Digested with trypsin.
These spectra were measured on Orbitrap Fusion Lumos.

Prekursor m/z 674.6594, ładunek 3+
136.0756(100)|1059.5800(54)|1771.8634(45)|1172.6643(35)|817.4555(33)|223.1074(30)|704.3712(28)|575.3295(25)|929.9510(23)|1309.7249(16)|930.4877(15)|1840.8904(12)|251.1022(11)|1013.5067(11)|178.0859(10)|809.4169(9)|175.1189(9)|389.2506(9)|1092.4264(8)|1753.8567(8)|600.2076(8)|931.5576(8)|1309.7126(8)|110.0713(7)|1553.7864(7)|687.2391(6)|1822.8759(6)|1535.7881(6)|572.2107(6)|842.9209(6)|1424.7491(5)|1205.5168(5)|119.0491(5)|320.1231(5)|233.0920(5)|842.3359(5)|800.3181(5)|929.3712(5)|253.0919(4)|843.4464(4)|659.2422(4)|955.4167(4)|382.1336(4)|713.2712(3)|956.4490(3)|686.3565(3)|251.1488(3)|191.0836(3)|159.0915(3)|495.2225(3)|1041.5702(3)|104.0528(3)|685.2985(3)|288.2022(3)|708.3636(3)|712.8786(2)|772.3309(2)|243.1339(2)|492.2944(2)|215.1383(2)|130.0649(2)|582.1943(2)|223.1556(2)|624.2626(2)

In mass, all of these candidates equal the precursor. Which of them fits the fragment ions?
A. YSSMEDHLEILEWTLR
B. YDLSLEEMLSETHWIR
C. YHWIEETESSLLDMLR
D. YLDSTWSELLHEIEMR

YSSMEDHLEILEWTLR, option A.

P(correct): 99%
Explained peaks:
136.0756,immonium Y
1059.5800,y8
1771.8634,y14
1172.6643,y9
817.4555,y6
223.1074,a2
704.3712,y5
575.3295,y4
929.9510,y15(2+)
1309.7249,y10
1840.8904,y15-H2O
251.1022,b2
175.1189,y1
389.2506,y3
1092.4264,b9
1753.8567,y14-H2O
110.0713,immonium H
1553.7864,y12
1535.7881,y12-H2O
842.9209,y13(2+)
1424.7491,y11
1205.5168,b10
320.1231,b3-H2O
233.0920,b2-H2O
253.0919,internal-DH
382.1336,internal-EDH
686.3565,y5-H2O
251.1488,internal-HL
159.0915,immonium W
495.2225,internal-EDHL
1041.5702,y8-H2O
104.0528,immonium M
288.2022,y2
712.8786,y11(2+)
243.1339,internal-LE
215.1383,internal-TL
223.1556,internal-HL-CO